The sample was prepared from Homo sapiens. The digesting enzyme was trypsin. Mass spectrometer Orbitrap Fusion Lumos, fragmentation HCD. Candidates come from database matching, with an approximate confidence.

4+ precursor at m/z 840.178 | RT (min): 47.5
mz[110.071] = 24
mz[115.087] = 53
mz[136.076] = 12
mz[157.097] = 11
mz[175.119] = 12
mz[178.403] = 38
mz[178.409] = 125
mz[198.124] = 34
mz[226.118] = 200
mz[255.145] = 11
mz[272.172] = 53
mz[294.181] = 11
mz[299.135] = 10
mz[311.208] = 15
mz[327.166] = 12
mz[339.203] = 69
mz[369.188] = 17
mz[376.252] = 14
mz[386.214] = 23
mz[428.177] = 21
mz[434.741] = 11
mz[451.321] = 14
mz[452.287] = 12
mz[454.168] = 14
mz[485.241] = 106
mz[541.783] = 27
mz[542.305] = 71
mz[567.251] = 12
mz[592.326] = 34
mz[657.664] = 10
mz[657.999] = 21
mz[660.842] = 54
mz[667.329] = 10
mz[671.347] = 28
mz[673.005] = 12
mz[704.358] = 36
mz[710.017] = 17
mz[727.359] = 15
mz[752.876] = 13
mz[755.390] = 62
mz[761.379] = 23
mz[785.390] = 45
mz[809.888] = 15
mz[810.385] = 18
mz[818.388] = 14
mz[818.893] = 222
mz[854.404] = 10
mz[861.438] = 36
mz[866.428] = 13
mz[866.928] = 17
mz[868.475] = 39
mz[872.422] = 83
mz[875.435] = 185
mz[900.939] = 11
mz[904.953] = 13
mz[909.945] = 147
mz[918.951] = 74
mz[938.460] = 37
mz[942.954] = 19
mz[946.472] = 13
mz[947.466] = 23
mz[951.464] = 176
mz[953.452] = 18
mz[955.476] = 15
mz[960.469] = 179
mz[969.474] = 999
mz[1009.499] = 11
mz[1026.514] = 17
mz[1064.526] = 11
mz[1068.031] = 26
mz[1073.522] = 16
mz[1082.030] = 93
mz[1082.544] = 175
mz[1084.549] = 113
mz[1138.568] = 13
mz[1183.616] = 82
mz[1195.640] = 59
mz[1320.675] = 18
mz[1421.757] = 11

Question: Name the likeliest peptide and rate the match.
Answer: (+304.21)-ASEYITDVHSNDLSTPQILPSNEGVNPR
Est. probability: 99%
Other contenders: -

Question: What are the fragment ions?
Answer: y1 +R 175.119, y2 +P 272.172, y3 +N 386.214, y5 +GV 542.305, y6 +E 671.347, y7 +N 785.390, y8 +S 872.422, y9 +P 969.474, y9 2+ 485.241, y10 2+ +L 541.783, y11 +I 1195.640, b1 +(+304.21)-A 376.252, b3 +SE 592.326, b4 +Y 755.390, b5 +I 868.475, b7 +TD 1084.549, b8 +V 1183.616, b9 +H 1320.675, b9 2+ 660.842, b10 2+ +S 704.358, b11 2+ +N 761.379, b12 2+ +D 818.893, b13 2+ +L 875.435, b14 2+ +S 918.951, b17 2+ +TPQ 1082.030, b18 2+ +I 1138.568, y2-NH3 255.145, y3-NH3 369.188, y8-H2O 854.404, y9-H2O 951.464, b12-H2O 2+ 809.888, b12-NH3 2+ 810.385, b13-H2O 2+ 866.428, b13-NH3 2+ 866.928, b14-H2O 2+ 909.945, b15-H2O 2+ 960.469, b17-NH3 2+ 1073.522, internal GV 157.097, internal PQ-CO 198.124, internal PQ 226.118, internal PSN 299.135, internal TPQ 327.166, internal PQI 339.203, internal PSNE 428.177, internal PQIL 452.287, internal HSND 454.168, imm H 110.071, imm Y 136.076

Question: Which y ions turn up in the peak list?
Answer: y1, y2, y3, y5, y6, y7, y8, y9, y10 and y11.

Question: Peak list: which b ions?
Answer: b1, b3, b4, b5, b7, b8, b9, b10, b11, b12, b13, b14, b17 and b18.

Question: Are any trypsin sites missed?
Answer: No, none.